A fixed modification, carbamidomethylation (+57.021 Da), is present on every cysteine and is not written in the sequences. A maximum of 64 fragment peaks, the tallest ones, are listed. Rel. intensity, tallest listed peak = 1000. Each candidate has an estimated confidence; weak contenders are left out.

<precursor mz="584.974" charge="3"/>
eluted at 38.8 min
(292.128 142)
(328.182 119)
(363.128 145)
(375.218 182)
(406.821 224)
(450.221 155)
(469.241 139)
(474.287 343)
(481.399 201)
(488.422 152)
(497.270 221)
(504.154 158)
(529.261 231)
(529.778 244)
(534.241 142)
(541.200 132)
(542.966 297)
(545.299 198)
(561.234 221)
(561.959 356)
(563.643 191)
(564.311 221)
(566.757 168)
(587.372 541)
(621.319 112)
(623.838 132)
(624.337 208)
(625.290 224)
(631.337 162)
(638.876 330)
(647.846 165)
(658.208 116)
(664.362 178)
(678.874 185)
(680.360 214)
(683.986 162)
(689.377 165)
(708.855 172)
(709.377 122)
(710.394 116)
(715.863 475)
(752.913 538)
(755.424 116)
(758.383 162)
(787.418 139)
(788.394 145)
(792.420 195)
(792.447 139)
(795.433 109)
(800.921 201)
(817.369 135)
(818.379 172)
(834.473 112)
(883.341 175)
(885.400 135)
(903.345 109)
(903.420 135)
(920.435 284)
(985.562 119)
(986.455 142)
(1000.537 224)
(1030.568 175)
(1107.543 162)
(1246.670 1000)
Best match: YSGAKPTTNM[Oxidation]VIVDIK
Assignment confidence: high
Alternatives: nothing close
Mods: oxidation on M10
Molecular formula: C77H129N19O25S
Theoretical neutral mass: 1751.9128 Da
Cleavages seen: 7 of 15
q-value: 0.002
Order not fixed by the main ion series: S2-K5, P6-N9, D14-K16
Peaks accounted for:
328.182: internal-IVD
363.128: internal-TNM[Oxidation]
375.218: y3
474.287: y4
534.241: b10²⁺
563.643: p-CH4SO³⁺
587.372: y5
623.838: y11²⁺
678.874: y12-H2O²⁺
788.394: b8-H2O
795.433: y15²⁺
903.420: b9-NH3
920.435: b9
1030.568: y9-H2O
1246.670: y11

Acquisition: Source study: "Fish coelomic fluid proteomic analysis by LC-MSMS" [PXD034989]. Digestion enzyme: trypsin. Spectrometer: timsTOF Pro.